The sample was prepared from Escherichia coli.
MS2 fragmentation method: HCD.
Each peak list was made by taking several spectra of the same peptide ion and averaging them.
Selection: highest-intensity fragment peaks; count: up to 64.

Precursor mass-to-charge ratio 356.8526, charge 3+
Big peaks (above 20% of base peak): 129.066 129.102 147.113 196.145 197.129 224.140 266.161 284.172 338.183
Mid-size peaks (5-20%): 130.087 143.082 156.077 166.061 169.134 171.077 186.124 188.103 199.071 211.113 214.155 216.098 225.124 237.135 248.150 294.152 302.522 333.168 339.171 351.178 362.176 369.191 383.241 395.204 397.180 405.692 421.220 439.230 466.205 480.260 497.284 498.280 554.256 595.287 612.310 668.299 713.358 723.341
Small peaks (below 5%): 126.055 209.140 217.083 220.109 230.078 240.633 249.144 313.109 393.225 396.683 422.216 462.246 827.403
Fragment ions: [(129.102, "y_1-H2O"), (130.087, "y_1-NH3"), (147.113, "y_1"), (214.155, "a_2"), (224.140, "b_2-H2O"), (225.124, "b_2-NH3"), (240.633, "y_4-NH3++"), (249.144, "y_4++"), (266.161, "y_2-H2O"), (284.172, "y_2"), (338.183, "b_3-H2O"), (351.178, "p-NH3+++"), (383.241, "y_3"), (405.692, "y_7-NH3++"), (439.230, "b_4-H2O"), (466.205, "internal-DNVH"), (480.260, "y_4-NH3"), (497.284, "y_4"), (498.280, "y_4 isotope"), (554.256, "b_5-H2O"), (595.287, "y_5-NH3"), (612.310, "y_5"), (668.299, "b_6-H2O"), (713.358, "y_6"), (827.403, "y_7")]
Rank 1: QINTDNVHK
Probability: 99%
Mods: none
Calculated mass: 1067.5360 Da